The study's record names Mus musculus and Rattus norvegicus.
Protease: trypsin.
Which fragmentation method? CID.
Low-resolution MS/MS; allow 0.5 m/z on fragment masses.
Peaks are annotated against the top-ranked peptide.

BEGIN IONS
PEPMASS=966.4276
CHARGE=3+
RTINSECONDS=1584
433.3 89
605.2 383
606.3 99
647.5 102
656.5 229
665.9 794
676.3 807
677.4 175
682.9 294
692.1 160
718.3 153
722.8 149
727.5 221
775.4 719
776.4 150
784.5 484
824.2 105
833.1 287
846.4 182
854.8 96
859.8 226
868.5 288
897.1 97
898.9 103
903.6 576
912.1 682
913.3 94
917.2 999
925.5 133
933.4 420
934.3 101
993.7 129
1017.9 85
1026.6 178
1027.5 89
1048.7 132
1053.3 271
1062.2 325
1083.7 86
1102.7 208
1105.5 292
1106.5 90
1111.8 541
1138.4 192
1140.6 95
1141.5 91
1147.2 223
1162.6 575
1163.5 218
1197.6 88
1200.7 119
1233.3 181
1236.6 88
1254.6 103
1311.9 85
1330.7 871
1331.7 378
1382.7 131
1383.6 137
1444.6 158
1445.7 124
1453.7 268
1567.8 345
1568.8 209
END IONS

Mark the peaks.
- 433.3: y3
- 605.2: y5
- 676.3: y6
- 775.4: y7
- 846.4: y8
- 933.4: y9
- 1105.5: y11
- 1162.6: y12
- 1330.7: y14
- 665.9: y14 2+
- 1444.6: y15
- 993.7: y24 2+
- 1200.7: y30 2+
- 1083.7: b15
- 1140.6: b16
- 1197.6: b17
- 1254.6: b18
- 656.5: b19 2+
- 1382.7: b20
- 692.1: b20 2+
- 1453.7: b21
- 727.5: b21 2+
- 1567.8: b22
- 784.5: b22 2+
- 833.1: b23 2+
- 868.5: b24 2+
- 897.1: b25 2+
- 925.5: b26 2+
- 1062.2: b29 2+
- 1111.8: b30 2+
- 1147.2: b31 2+
- 1233.3: b33 2+
- 898.9: y21-H2O 2+
- 647.5: b19-H2O 2+
- 682.9: b20-H2O 2+
- 718.3: b21-H2O 2+
- 1102.7: b30-H2O 2+
- 1026.6: b14 or b28 2+
- 606.3: y5 isotope
- 677.4: y6 isotope
- 776.4: y7 isotope
- 934.3: y9 isotope
- 1106.5: y11 isotope
- 1163.5: y12 isotope
- 1331.7: y14 isotope
- 1383.6: b20 isotope
- 1445.7: y15 isotope
- 1568.8: b22 isotope

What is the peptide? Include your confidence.
RAAGAAGGGGGEGGGGGGGAANPAGGDSAVAGDEER
Assignment confidence: 0.99

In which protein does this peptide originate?
Potassium voltage-gated channel subfamily KQT member 3 (Kcnq3, Q8K3F6, Mus musculus), residues 7 to 42 (shared; other genes: 1).